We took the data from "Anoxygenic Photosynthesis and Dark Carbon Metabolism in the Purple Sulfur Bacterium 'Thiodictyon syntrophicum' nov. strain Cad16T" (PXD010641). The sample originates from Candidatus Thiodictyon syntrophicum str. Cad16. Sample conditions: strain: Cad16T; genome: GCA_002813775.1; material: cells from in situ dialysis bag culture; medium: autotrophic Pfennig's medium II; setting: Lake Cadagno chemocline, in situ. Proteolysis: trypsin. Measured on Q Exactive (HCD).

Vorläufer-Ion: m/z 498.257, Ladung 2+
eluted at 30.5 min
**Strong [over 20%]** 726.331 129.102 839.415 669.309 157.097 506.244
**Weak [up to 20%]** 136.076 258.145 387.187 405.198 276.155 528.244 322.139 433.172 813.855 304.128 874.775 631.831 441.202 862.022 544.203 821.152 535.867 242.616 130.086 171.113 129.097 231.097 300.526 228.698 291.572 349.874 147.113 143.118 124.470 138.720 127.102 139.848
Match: GVLGYTEEK
Confidence: 0.99
Chemical formula: C44H70N10O16 | Calculated mass: 994.4971 Da | Bond coverage: 7 of 8 | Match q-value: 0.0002 | From protein: Glyceraldehyde-3-phosphate dehydrogenase (THSYN_04820, A0A2K8U5N0) | Position in protein: 272-280 | Neutral mass: 994.499 Da
Fragment assignments: a2 129.102, y1-NH3 130.086, imm(Y) 136.076, LG-CO internal 143.118, y1 147.113, b2 157.097, LG internal 171.113, TE internal 231.097, y2-H2O 258.145, y2 276.155, GYT-H2O internal 304.128, GYT internal 322.139, y3-H2O 387.187, y3 405.198, y4 506.244, y5 669.309, y6 726.331, y7 839.415